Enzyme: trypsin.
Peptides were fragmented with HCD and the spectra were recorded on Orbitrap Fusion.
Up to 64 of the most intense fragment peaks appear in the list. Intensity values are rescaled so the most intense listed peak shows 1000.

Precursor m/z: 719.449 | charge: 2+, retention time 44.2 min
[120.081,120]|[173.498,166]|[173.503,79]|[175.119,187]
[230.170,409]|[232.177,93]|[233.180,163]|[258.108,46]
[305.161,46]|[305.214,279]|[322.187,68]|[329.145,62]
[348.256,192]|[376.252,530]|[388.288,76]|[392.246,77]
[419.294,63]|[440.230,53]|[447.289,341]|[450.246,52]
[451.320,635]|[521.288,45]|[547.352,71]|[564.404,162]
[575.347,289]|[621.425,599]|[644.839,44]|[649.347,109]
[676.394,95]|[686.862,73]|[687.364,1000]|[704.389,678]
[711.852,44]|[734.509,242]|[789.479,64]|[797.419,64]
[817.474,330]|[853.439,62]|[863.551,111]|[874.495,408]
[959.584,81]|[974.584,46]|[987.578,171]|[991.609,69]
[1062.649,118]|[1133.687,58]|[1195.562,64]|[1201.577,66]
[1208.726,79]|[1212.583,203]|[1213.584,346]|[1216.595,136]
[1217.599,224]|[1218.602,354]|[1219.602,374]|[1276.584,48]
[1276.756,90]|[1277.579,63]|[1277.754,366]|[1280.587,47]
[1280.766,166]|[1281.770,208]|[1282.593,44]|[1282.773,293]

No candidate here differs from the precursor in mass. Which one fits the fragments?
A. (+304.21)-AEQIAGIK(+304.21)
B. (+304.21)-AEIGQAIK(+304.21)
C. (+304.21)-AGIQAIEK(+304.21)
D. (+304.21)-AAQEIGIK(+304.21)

Answer: D ((+304.21)-AAQEIGIK(+304.21)).

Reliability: highly likely
Other candidates: (+304.21)-AAQELGIK(+304.21) - less likely
Fragment assignments, taking the likeliest candidate:
  258.11 internal-QE
  305.21 intact tag
  329.15 internal-AQE
  348.26 a1
  376.25 b1
  419.29 a2
  447.29 b2
  451.32 y1
  547.35 a3
  564.40 y2
  575.35 b3
  621.43 y3
  676.39 a4
  687.36 b4-NH3
  704.39 b4
  734.51 y4
  789.48 a5
  817.47 b5
  863.55 y5
  874.50 b6
  959.58 a7
  974.58 y6-NH3
  987.58 b7
  991.61 y6
  1062.65 y7